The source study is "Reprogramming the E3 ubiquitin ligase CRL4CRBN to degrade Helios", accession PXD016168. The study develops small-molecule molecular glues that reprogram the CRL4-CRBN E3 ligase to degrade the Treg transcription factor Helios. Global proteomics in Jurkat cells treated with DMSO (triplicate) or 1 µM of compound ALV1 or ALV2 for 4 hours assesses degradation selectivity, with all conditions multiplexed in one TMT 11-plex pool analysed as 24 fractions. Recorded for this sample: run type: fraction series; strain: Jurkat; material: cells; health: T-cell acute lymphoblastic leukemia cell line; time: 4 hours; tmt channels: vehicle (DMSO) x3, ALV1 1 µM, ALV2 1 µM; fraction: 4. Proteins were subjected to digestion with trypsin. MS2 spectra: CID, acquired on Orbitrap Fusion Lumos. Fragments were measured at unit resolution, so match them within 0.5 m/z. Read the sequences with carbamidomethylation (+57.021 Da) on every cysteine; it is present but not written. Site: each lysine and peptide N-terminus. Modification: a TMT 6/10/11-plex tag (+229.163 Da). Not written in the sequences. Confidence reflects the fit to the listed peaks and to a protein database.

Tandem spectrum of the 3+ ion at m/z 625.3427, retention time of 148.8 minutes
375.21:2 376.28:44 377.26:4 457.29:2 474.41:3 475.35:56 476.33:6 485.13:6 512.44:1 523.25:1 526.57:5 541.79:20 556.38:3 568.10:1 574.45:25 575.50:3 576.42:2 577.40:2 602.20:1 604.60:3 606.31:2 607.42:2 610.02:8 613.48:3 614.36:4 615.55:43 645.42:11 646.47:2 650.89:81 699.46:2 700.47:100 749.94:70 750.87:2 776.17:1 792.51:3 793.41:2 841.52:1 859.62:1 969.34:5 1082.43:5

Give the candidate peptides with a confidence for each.
YDNM[+15.9949]AELFAVVK
Chance of being right: 99%

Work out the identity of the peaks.
- 376.28: y1
- 475.35: y2
- 574.45: y3
- 645.42: y4
- 792.51: y5
- 969.34: b6
- 485.13: b6^2
- 1082.43: b7
- 541.79: b7^2
- 615.55: b8^2
- 650.89: b9^2
- 700.47: b10^2
- 749.94: b11^2
- 457.29: y2-H2O
- 556.38: y3-H2O
- 377.26: y1+i
- 575.50: y3+i
- 646.47: y4+i
- 793.41: y5+i

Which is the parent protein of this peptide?
Vacuolar protein sorting-associated protein 28 homolog (VPS28, Q9UK41), residues 36 to 47.